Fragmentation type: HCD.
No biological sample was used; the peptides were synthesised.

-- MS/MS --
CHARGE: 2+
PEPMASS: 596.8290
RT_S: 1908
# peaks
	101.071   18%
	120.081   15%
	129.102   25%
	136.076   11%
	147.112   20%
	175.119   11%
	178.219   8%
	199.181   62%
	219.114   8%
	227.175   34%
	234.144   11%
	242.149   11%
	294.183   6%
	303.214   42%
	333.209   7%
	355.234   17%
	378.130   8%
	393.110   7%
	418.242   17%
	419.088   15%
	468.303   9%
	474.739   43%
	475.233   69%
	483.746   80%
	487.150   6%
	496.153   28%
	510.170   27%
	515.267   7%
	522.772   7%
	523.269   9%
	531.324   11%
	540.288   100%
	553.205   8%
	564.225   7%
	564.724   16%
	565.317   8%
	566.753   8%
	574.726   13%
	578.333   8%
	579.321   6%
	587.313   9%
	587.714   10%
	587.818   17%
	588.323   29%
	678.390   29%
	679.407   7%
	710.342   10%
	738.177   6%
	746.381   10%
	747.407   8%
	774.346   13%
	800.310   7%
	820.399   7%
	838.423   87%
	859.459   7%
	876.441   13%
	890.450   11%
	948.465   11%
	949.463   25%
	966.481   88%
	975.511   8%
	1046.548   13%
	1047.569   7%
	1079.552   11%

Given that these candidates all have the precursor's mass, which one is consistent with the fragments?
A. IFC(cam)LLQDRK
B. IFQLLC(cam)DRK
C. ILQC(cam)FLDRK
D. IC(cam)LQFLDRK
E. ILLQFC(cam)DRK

Answer C: ILQC(cam)FLDRK.

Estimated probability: 0.99
Fragment assignments: 101.071 immonium Q | 120.081 immonium F | 129.102 y_1-H2O | 147.112 y_1 | 199.181 a_2 | 227.175 b_2 | 242.149 int(LQ) | 303.214 y_2 | 355.234 b_3 | 418.242 y_3 | 474.739 y_7-H2O 2+ | 475.233 y_7-NH3 2+ | 483.746 y_7 2+ | 515.267 b_4 | 531.324 y_4 | 540.288 y_8 2+ | 587.818 p-H2O 2+ | 588.323 p-NH3 2+ | 678.390 y_5 | 838.423 y_6 | 890.450 b_7 | 948.465 y_7-H2O | 949.463 y_7-NH3 | 966.481 y_7 | 1046.548 b_8 | 1079.552 y_8